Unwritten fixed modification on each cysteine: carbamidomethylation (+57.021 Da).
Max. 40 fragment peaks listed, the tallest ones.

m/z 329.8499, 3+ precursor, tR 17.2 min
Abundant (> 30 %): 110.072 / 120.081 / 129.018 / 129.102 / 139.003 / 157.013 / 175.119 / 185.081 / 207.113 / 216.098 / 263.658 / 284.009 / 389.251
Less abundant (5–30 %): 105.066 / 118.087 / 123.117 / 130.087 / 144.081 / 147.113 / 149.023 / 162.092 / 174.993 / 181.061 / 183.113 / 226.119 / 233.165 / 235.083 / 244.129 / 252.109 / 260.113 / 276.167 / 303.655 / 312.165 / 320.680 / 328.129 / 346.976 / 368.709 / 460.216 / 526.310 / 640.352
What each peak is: 120.081: imm(F); 207.113: a2; 110.072: imm(H); 389.251: y3; 263.658: y4++; 175.119: y1; 276.167: y2; 526.310: y4; 640.352: y5; 312.165: y5-NH3++; 320.680: y5++; 368.709: y6-NH3++
Suggested sequence: SFLNHLTR (confidence 99%)
Modified residues: none
Monoisotopic mass: 986.5298 Da
Mass error: -1.9 ppm
Share of listed intensity explained: 40%
Backbone bonds with an ion: 5 of 7
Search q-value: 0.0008
Neutral mass: 986.528 Da

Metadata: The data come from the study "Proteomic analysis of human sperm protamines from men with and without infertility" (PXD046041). organism=Homo sapiens. Recorded for this sample: material: sperm; extract: acid-extracted protamines, gel bands of protamine 1 and 2. Protein digestion was performed with trypsin. Instrument of acquisition: Orbitrap Fusion Lumos.